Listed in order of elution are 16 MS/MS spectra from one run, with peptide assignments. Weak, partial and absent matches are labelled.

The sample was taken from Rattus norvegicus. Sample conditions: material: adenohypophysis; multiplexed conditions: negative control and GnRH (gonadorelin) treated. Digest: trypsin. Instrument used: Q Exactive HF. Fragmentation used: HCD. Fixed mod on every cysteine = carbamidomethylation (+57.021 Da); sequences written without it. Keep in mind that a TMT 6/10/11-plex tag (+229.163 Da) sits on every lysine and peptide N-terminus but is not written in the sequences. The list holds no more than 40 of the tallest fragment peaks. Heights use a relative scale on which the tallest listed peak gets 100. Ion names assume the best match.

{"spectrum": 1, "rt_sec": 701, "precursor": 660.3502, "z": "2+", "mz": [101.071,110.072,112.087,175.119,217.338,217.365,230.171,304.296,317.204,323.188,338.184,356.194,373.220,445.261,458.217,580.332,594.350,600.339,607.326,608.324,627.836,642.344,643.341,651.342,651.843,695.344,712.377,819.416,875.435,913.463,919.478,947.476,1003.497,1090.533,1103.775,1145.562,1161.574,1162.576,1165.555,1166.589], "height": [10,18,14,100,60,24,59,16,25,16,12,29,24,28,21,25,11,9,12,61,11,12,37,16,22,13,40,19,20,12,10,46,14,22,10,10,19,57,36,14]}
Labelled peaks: 101.071 -> immonium Q, 112.087 -> immonium R-NH3, 175.119 -> y1, 230.171 -> cleaved tag, 317.204 -> b1, 356.194 -> y3-NH3, 373.220 -> y3, 445.261 -> b2, 580.332 -> a3, 608.324 -> b3, 651.342 -> parent-H2O^2+, 651.843 -> parent-NH3^2+, 695.344 -> y6-NH3, 712.377 -> y6, 819.416 -> b5, 875.435 -> y7, 919.478 -> a6, 947.476 -> b6, 1003.497 -> y8
Candidate peptides: {"SQYPNQPTR": "99%"}
Modifications: only the fixed ones | Elemental formula: C54[13C]4H91N16[15N]O18 | Theoretical neutral mass: 1318.6833 Da | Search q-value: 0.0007 | Protein's organism: Rattus norvegicus | Order not fixed by the main ion series: P4-N5, P7-T8

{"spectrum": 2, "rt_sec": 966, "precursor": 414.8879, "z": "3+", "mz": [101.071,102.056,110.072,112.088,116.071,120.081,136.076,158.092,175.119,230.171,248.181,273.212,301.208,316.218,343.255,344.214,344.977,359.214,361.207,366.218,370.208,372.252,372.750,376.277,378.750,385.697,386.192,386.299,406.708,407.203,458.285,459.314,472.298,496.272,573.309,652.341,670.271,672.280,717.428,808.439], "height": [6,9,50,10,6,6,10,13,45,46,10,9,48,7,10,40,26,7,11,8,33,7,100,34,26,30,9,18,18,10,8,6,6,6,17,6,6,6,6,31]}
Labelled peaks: 101.071 -> immonium Q, 102.056 -> immonium E, 110.072 -> immonium H, 112.088 -> immonium R-NH3, 158.092 -> y1-NH3, 175.119 -> y1, 230.171 -> cleaved tag, 343.255 -> b1, 472.298 -> b2
Candidate peptides: {"IEEQAMHR": "90%"}
Modifications: only the fixed ones | Elemental formula: C49[13C]4H88N15[15N]O16S | Theoretical neutral mass: 1241.6389 Da | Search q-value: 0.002 | Protein's organism: Rattus norvegicus | Order not fixed by the main ion series: E3-H7

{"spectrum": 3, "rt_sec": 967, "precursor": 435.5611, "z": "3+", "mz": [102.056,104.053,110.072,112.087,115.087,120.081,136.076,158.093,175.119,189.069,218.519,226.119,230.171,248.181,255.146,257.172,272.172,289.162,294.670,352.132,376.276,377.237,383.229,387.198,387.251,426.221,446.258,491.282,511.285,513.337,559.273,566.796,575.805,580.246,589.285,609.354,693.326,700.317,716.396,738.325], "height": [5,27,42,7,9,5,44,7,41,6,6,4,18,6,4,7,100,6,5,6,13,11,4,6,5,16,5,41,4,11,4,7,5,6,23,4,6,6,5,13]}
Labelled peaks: 110.072 -> immonium H, 112.087 -> immonium R-NH3, 120.081 -> immonium F, 136.076 -> immonium Y, 158.093 -> y1-NH3, 175.119 -> y1, 226.119 -> internal PQ, 230.171 -> cleaved tag, 289.162 -> y2, 377.237 -> b1, 426.221 -> y3, 491.282 -> b2, 589.285 -> y4, 700.317 -> y5-NH3, 716.396 -> b4
Candidate peptides: {"FNPQYHNR": "99%"}
Modifications: only the fixed ones | Elemental formula: C56[13C]4H86N17[15N]O15 | Theoretical neutral mass: 1303.6625 Da | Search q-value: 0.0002 | Protein's organism: Rattus norvegicus | Order not fixed by the main ion series: P3-Q4

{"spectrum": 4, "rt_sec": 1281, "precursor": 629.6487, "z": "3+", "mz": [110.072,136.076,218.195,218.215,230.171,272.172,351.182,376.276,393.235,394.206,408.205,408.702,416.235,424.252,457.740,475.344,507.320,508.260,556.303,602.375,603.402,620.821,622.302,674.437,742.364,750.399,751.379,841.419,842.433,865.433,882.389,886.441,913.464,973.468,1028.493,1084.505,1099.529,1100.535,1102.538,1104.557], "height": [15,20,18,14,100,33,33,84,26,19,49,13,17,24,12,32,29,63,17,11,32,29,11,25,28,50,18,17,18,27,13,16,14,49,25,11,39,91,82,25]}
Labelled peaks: 110.072 -> immonium H, 136.076 -> immonium Y, 230.171 -> cleaved tag, 272.172 -> y2, 351.182 -> b4^2+, 408.205 -> b5^2+, 424.252 -> b2, 457.740 -> b6^2+, 556.303 -> y4, 886.441 -> y7, 973.468 -> y8
Candidate peptides: {"GHYNNVSCAVFHPR": "99%"}
Modifications: only the fixed ones | Elemental formula: C80[13C]4H124N25[15N]O22S | Theoretical neutral mass: 1885.9209 Da | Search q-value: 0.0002 | Order not fixed by the main ion series: G1-H2, Y3-N4, C8-V10, F11-H12, P13-R14

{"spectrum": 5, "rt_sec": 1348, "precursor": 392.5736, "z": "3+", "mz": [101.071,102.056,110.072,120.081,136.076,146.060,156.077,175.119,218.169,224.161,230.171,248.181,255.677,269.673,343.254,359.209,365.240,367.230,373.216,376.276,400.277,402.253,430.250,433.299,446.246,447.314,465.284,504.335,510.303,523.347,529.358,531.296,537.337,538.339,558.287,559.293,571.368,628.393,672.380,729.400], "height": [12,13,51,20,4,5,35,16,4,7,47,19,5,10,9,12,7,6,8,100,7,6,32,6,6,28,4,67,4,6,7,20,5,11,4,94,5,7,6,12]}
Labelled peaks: 102.056 -> immonium E, 224.161 -> y2^2+, 230.171 -> cleaved tag, 359.209 -> b1, 376.276 -> y1, 402.253 -> a2, 430.250 -> b2, 447.314 -> y2, 504.335 -> y3, 531.296 -> a3, 559.293 -> b3, 672.380 -> b4, 729.400 -> b5
Candidate peptides: {"EAELGAK": "99%"}
Modifications: only the fixed ones | Elemental formula: C46[13C]8H92N10[15N]2O16 | Theoretical neutral mass: 1174.6963 Da | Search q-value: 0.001 | Order not fixed by the main ion series: none

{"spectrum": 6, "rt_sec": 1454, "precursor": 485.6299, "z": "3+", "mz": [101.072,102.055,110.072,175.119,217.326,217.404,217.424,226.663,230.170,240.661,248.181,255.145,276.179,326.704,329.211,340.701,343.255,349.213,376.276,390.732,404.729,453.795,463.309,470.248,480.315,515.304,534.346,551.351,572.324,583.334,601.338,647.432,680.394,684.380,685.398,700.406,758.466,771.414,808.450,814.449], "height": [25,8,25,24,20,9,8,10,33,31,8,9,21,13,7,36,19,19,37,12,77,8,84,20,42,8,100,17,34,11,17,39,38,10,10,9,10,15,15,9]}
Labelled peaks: 101.072 -> immonium Q, 102.055 -> immonium E, 110.072 -> immonium H, 230.170 -> cleaved tag, 240.661 -> b2^2+, 276.179 -> b3^2+, 340.701 -> b4^2+, 343.255 -> b1, 376.276 -> y1, 404.729 -> b5^2+, 463.309 -> y2, 480.315 -> b2, 534.346 -> y3, 551.351 -> b3, 647.432 -> y4, 680.394 -> b4, 758.466 -> y5-NH3, 808.450 -> b5
Candidate peptides: {"LHAEQLASK": "99%"}
Modifications: only the fixed ones | Elemental formula: C59[13C]8H113N15[15N]2O18 | Theoretical neutral mass: 1453.8659 Da | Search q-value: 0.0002 | Protein's organism: Rattus norvegicus | Order not fixed by the main ion series: none

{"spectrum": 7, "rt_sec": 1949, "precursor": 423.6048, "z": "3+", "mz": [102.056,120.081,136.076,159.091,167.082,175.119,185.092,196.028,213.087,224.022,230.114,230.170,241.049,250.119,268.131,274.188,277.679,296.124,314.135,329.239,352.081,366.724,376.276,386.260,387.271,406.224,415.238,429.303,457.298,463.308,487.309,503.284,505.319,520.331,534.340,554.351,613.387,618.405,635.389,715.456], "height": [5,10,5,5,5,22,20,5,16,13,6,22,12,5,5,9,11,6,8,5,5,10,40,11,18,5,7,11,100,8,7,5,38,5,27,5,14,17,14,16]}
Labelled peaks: 102.056 -> immonium E, 230.170 -> cleaved tag, 329.239 -> b1, 376.276 -> y1, 386.260 -> b2, 429.303 -> a3, 457.298 -> b3, 487.309 -> y2-H2O, 505.319 -> y2, 554.351 -> b4, 618.405 -> y3, 715.456 -> y4
Candidate peptides: {"VGAPPLEK": "99%"}
Modifications: only the fixed ones | Elemental formula: C53[13C]8H103N11[15N]2O15 | Theoretical neutral mass: 1267.7906 Da | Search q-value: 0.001 | Protein's organism: Rattus norvegicus | Order not fixed by the main ion series: none

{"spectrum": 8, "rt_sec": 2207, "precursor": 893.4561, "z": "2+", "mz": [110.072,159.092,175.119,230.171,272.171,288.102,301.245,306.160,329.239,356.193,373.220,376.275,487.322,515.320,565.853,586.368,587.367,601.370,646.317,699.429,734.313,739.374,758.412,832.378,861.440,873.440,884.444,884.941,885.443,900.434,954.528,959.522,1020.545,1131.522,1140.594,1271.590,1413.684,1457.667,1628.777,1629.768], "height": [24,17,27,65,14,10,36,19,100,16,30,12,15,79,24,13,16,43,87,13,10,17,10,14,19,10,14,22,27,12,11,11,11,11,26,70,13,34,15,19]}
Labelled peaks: 159.092 -> immonium W, 175.119 -> y1, 230.171 -> cleaved tag, 301.245 -> a1, 329.239 -> b1, 356.193 -> y3-NH3, 373.220 -> y3, 487.322 -> a2, 515.320 -> b2, 646.317 -> y6, 832.378 -> y8, 884.444 -> parent-H2O^2+, 884.941 -> parent-NH3^2+, 885.443 -> parent-NH3^2+ M+1, 954.528 -> b6, 1140.594 -> b8, 1271.590 -> y12, 1413.684 -> b11, 1457.667 -> y13
Candidate peptides: {"VWPNVEADGSEPTR": "90%"}
Modifications: only the fixed ones | Elemental formula: C75[13C]4H121N20[15N]O26 | Theoretical neutral mass: 1784.8896 Da | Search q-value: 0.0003 | Protein's organism: Rattus norvegicus | Order not fixed by the main ion series: P3-E6, A7-D8, G9-E11, P12-T13

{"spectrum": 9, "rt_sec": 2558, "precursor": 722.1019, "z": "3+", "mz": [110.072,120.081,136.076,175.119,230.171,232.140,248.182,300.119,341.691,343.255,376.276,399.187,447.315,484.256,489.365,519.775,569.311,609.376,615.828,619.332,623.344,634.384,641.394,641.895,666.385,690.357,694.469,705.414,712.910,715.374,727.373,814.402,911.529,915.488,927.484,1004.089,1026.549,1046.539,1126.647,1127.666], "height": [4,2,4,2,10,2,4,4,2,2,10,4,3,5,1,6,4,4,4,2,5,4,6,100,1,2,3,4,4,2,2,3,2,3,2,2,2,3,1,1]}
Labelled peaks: 136.076 -> immonium Y, 230.171 -> cleaved tag, 343.255 -> b1, 376.276 -> y1, 666.385 -> y7^2+, 911.529 -> y11^2+
Candidate peptides: {"ILYLTPEQEKDK": "90%"}
Modifications: only the fixed ones | Elemental formula: C91[13C]12H169N18[15N]3O28 | Theoretical neutral mass: 2163.2760 Da | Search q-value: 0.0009 | Protein's organism: Rattus norvegicus | Order not fixed by the main ion series: L2-T5, P6-D11

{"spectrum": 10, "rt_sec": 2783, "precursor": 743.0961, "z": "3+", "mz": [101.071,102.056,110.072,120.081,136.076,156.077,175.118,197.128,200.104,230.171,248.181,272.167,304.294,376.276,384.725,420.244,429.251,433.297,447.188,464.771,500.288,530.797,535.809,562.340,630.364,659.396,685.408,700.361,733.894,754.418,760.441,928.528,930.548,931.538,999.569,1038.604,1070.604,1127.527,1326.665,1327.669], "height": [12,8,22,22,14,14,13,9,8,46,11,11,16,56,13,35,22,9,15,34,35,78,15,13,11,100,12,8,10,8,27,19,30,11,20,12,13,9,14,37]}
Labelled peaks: 101.071 -> immonium Q, 102.056 -> immonium E, 230.171 -> cleaved tag, 376.276 -> y1, 562.340 -> y3, 659.396 -> y4, 685.408 -> b4, 760.441 -> y5, 928.528 -> b7, 930.548 -> y7, 999.569 -> b8, 1070.604 -> b9
Candidate peptides: {"ELNVTAAAAQVGLTPGEK": "99%"}
Modifications: only the fixed ones | Elemental formula: C92[13C]8H169N23[15N]2O31 | Theoretical neutral mass: 2226.2625 Da | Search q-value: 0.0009 | Protein's organism: Rattus norvegicus | Order not fixed by the main ion series: E1-V4, T5-A7, Q10-V11, G12-L13, G16-E17

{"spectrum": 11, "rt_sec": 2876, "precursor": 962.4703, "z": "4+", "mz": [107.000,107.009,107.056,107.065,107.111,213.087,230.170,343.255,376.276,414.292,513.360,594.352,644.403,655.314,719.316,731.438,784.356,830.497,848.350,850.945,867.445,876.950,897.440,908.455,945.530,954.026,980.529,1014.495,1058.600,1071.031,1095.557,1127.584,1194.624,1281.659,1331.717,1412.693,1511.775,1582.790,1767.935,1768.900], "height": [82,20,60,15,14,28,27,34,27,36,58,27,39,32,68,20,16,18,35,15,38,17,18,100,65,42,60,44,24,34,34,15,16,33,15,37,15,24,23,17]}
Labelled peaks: 230.170 -> cleaved tag, 655.314 -> y6-CH4SO, 719.316 -> y6, 784.356 -> y7-CH4SO, 848.350 -> y7, 850.945 -> b10^2+, 897.440 -> y8-CH4SO, 908.455 -> b11^2+, 1014.495 -> b13^2+, 1071.031 -> b14^2+, 1127.584 -> b15^2+
Candidate peptides: {"KTQQFFDEM[Oxidation]ADPDLLEESSSLLEPNEM[Oxidation]GR": "90%"}
Modifications: oxidation on M9 and oxidation on M27 | Elemental formula: C159[13C]8H262N38[15N]2O59S2 | Theoretical neutral mass: 3845.8381 Da | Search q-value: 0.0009 | Protein's organism: Rattus norvegicus | Order not fixed by the main ion series: K1-A10, P12-D13, E16-L22, P24-R29

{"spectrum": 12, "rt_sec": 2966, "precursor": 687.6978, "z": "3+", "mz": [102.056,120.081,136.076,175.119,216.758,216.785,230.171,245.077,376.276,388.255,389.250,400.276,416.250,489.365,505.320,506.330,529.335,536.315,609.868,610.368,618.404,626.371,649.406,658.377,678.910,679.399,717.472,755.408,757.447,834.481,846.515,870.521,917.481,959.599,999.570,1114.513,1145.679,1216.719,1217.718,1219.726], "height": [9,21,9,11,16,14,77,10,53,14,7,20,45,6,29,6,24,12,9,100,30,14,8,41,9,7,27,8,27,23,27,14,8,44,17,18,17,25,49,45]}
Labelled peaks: 102.056 -> immonium E, 120.081 -> immonium F, 175.119 -> y1, 230.171 -> cleaved tag, 389.250 -> y3, 400.276 -> b2, 536.315 -> y4, 626.371 -> b4, 649.406 -> y5, 755.408 -> b5, 834.481 -> y7, 1114.513 -> b8
Candidate peptides: {"GLPEEDEDLGQIFTIR": "90%"}
Modifications: only the fixed ones | Elemental formula: C88[13C]4H146N21[15N]O31 | Theoretical neutral mass: 2060.0629 Da | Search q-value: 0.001 | Order not fixed by the main ion series: G1-L2, P3-E4, D6-D8, G10-Q11, T14-I15

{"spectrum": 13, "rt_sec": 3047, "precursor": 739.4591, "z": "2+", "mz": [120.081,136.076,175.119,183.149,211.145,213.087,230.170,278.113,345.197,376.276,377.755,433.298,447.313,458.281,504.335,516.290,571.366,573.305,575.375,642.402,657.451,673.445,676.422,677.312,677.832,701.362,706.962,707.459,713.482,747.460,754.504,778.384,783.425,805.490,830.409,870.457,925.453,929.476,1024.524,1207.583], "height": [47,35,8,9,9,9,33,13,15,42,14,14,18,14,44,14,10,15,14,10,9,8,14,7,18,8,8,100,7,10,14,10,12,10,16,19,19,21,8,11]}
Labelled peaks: 230.170 -> cleaved tag, 345.197 -> b1, 376.276 -> y1, 458.281 -> b2, 571.366 -> b3, 642.402 -> b4, 673.445 -> y4-CH4SO, 707.459 -> parent-CH4SO^2+
Candidate peptides: {"DILAVLTM[Oxidation]K": "90%"}
Modifications: oxidation on M8 | Elemental formula: C61[13C]8H122N12[15N]2O18S | Theoretical neutral mass: 1476.8991 Da | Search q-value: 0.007 | Protein's organism: Rattus norvegicus | Order not fixed by the main ion series: V5-M8

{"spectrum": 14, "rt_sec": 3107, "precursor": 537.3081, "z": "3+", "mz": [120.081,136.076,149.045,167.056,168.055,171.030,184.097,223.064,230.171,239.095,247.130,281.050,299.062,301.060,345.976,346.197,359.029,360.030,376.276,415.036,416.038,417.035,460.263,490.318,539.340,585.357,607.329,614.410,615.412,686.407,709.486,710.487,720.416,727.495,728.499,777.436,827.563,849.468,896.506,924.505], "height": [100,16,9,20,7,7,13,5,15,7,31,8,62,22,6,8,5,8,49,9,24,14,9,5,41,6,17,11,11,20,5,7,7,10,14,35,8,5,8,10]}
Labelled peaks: 120.081 -> immonium F, 136.076 -> immonium Y, 230.171 -> cleaved tag, 376.276 -> y1, 460.263 -> b2, 539.340 -> y2, 607.329 -> b3, 686.407 -> y3, 720.416 -> b4, 777.436 -> b5, 896.506 -> a6, 924.505 -> b6
Candidate peptides: {"TEFLGFFYK": "99%"}
Modifications: only the fixed ones | Elemental formula: C75[13C]8H118N12[15N]2O18 | Theoretical neutral mass: 1608.8958 Da | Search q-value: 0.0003 | Protein's organism: Rattus norvegicus | Order not fixed by the main ion series: T1-E2

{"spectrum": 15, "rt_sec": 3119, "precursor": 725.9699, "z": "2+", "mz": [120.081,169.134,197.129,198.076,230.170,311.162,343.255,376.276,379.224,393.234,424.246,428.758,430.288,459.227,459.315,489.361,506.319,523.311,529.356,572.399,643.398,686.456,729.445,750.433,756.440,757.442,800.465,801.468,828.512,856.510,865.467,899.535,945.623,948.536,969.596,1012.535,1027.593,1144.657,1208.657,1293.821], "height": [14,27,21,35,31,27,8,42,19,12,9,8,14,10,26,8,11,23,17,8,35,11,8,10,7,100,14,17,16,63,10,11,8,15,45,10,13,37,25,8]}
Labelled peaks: 230.170 -> cleaved tag, 376.276 -> y1, 393.234 -> b1, 489.361 -> y2, 506.319 -> b2, 945.623 -> y6
Candidate peptides: {"YILETLLK": "90%"}
Modifications: only the fixed ones | Elemental formula: C64[13C]8H121N11[15N]2O17 | Theoretical neutral mass: 1449.9212 Da | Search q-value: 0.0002 | Protein's organism: Rattus norvegicus | Order not fixed by the main ion series: L3-L6

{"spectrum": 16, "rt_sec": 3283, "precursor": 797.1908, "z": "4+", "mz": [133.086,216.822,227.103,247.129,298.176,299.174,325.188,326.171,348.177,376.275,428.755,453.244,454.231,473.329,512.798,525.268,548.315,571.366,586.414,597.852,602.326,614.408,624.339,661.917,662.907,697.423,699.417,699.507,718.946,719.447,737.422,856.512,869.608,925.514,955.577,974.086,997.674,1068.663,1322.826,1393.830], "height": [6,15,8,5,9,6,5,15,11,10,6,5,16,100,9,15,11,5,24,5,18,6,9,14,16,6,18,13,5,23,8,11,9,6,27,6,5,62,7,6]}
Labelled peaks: 571.366 -> b3, 602.326 -> y6, 699.417 -> b4, 925.514 -> b6
Candidate peptides: {"DLLQPEVAVALLEAQAGTGHIIDPATSAR": "60%"}